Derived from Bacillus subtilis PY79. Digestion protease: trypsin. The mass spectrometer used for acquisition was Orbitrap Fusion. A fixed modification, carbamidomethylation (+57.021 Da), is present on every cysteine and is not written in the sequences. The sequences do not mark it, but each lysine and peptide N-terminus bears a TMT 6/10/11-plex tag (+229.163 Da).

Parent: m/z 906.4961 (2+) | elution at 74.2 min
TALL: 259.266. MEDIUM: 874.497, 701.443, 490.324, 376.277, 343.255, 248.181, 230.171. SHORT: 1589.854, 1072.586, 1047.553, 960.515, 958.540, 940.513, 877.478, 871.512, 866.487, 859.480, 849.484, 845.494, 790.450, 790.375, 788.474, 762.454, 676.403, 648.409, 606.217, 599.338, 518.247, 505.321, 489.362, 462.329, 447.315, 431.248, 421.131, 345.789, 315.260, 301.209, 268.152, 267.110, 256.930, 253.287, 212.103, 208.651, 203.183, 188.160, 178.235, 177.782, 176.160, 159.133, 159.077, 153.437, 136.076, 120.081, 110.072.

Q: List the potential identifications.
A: LFWNSM(ox)SPVEK
Estimated probability: 0.99
Alternatives: none

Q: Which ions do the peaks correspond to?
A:
| m/z | ion |
|---|---|
| 230.171 | whole tag |
| 343.255 | b1+ |
| 376.277 | y1+ |
| 701.443 | y4+ |
| 490.324 | b2+ |
| 874.497 | p-CH4SO++ |
| 788.474 | y5+ |
| 315.260 | a1+ |
| 505.321 | y2+ |
| 676.403 | b3+ |
| 790.450 | b4+ |
| 648.409 | a3+ |
| 877.478 | b5+ |
| 1072.586 | y8-CH4SO+ |
| 958.540 | y7-CH4SO+ |
| 1047.553 | b7-CH4SO+ |
| 849.484 | a5+ |
| 960.515 | b6-CH4SO+ |
| 762.454 | a4+ |
| 462.329 | a2+ |
| 871.512 | y6-CH4SO+ |
| 120.081 | imm F |

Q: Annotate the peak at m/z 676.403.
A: The ion b3+ accounts for m/z 676.403: the first 3 residues (LFW), charge 1+.

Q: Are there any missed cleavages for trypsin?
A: It has none.

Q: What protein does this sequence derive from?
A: Catalase-2 (katE, P42234), residues 458 to 468.